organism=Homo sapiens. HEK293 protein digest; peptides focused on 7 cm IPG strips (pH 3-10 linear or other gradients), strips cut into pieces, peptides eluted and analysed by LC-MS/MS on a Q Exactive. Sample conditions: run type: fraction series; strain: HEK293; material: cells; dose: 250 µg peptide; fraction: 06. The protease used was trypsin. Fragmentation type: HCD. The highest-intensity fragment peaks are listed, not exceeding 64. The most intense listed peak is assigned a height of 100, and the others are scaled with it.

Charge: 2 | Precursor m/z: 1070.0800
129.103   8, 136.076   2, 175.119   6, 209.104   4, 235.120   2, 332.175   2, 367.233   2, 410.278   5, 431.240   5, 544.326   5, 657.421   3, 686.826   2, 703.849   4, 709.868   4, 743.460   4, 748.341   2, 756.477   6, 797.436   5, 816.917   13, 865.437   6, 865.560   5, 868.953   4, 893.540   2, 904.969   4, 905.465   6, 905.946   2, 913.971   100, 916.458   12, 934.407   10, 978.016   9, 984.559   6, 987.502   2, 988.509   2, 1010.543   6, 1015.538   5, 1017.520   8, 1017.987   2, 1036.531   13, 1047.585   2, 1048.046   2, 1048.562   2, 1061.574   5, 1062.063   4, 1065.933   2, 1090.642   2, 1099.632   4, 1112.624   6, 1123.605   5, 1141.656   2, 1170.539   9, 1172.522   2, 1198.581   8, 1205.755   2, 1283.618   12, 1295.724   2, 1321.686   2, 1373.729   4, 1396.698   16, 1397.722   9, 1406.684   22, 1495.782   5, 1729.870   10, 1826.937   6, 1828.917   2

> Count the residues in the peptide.
19 amino acid residues.

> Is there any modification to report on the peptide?
None to report.

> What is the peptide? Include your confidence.
  ALKPPHVILVHGEQNEMAR (confidence 0.99)

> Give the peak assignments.
913.971 -> y16^2+ | 1396.698 -> y12 | 816.917 -> y14^2+ | 1283.618 -> y11 | 1729.870 -> y15 | 934.407 -> y8 | 1170.539 -> y10 | 978.016 -> y17^2+ | 175.119 -> y1 | 1826.937 -> y16 | 905.465 -> y16-NH3^2+ | 865.437 -> y15^2+ | 1495.782 -> y13 | 410.278 -> b4 | 431.240 -> PPHV internal | 544.326 -> PPHVI internal | 1061.574 -> parent-NH3^2+ | 743.460 -> b7 | 904.969 -> y16-H2O^2+ | 748.341 -> y6 | 1205.755 -> b11 | 235.120 -> PH internal | 332.175 -> PPH internal

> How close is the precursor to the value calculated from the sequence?
The mass error is +1.7 ppm, as the calculated m/z is 1070.0782.

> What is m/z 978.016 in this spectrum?
m/z 978.016 is due to y17^2+, that is, the last 17 residues (KPPHVILVHGEQNEMAR), charge 2+.